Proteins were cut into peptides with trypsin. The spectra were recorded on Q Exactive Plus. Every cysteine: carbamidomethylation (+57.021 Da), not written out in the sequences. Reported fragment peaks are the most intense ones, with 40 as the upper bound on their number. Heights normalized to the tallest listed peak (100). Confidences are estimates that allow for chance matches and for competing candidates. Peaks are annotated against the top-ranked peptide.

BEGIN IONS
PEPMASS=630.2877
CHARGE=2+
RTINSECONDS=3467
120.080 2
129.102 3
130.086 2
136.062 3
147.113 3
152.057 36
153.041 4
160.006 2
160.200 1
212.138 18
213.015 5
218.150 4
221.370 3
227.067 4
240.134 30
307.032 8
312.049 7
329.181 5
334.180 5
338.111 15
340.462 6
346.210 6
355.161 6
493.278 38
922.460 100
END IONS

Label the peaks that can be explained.
y1 +K at 147.113 | y2 +A at 218.150 | y3 +Q at 346.210 | y4 +F at 493.278 | y8 at 922.460 | b3 +S[+79.9663]GI at 338.111 | y1-H2O at 129.102 | y1-NH3 at 130.086 | y3-NH3 at 329.181 | b3-H3PO4 at 240.134 | b4-H3PO4 at 355.161 | imm. F at 120.080

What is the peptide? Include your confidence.
S[+79.9663]GIDNTVFQAK [near certain]

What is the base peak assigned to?
Ion: y8. m/z: 922.460. Corresponds to the last 8 residues (DNTVFQAK), charge 1+.

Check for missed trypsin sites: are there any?
No missed sites.

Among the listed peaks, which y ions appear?
y1, y2, y3, y4 and y8.